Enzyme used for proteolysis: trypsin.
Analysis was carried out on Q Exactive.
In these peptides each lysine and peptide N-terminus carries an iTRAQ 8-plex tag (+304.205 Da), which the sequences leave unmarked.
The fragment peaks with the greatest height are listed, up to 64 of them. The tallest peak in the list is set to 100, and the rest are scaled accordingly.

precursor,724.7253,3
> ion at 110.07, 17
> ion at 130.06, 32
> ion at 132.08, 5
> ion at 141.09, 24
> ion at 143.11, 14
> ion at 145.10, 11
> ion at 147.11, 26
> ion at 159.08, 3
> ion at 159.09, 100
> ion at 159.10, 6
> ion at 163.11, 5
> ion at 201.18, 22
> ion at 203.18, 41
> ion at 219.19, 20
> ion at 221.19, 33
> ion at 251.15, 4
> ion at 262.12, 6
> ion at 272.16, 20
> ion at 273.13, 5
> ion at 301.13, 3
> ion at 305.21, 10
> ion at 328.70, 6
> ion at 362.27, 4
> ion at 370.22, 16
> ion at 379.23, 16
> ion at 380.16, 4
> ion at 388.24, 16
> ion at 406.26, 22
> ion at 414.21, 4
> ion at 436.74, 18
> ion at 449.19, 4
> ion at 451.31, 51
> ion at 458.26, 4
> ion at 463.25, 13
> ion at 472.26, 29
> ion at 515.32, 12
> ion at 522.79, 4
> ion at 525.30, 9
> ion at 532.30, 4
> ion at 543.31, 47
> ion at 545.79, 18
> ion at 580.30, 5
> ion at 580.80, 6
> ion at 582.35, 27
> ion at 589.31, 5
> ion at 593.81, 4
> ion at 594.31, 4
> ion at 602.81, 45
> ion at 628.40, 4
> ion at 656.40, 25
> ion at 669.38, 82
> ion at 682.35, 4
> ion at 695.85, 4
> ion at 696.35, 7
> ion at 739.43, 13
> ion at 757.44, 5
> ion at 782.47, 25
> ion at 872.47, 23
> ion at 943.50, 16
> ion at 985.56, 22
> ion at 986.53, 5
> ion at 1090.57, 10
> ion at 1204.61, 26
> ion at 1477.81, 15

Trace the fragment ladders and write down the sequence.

The precursor's neutral mass is 2171.154 Da, given m/z 724.7253 and charge 3+.

y series read C-terminus first; origin at water plus a proton (19.018):
y1 451.31: +432.29 = K(+304.21)
y2 582.35: +131.04 = M
y3 669.38: +87.03 = S
y4 782.47: +113.09 = L/I
What is left from the last y ion to MH+: 1389.69 = a gap, left open

The b-ion series, read from the N-terminus, with a start of 1.007 (one proton):
b1 406.26: +405.25 = T with the terminal +304.21
b2 543.31: +137.05 = H
b3 656.40: +113.09 = L/I
b4 757.44: +101.04 = T
b5 872.47: +115.03 = possibly D
b6 943.50: +71.03 = A
b7 1090.57: +147.07 = F
b8 1204.61: +114.04 = N

Across the two ladders, b 1204.61 to the complement of y 782.47: 186.09 = W

Reading, N- to C-terminus: THLT{115.03}AFNWLSMK (unresolved stretches are given as masses). L is written for L/I.

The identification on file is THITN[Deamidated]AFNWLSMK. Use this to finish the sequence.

N[Deamidated] accounts for the 115.03 gap (calc. 115.027).
The peptide's calculated mass is 2171.166 Da.

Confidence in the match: near certain, 99%
Explained peaks: {"451.31": "y1+", "582.35": "y2+", "669.38": "y3+", "782.47": "y4+", "406.26": "b1+", "543.31": "b2+", "272.16": "b2++", "656.40": "b3+", "328.70": "b3++", "757.44": "b4+", "379.23": "b4++", "872.47": "b5+", "436.74": "b5++", "943.50": "b6+", "472.26": "b6++", "1090.57": "b7+", "545.79": "b7++", "1204.61": "b8+", "602.81": "b8++", "695.85": "b9++", "525.30": "b2-H2O+", "739.43": "b4-H2O+", "370.22": "b4-H2O++", "463.25": "b6-H2O++", "593.81": "b8-H2O++", "594.31": "b8-NH3++", "515.32": "a2+", "628.40": "a3+", "251.15": "internal-HI", "262.12": "internal-FN", "273.13": "internal-NW-CO", "301.13": "internal-NW", "414.21": "internal-NWL", "110.07": "immonium H", "159.09": "immonium W", "305.21": "cleaved tag", "696.35": "b9++ 13C"}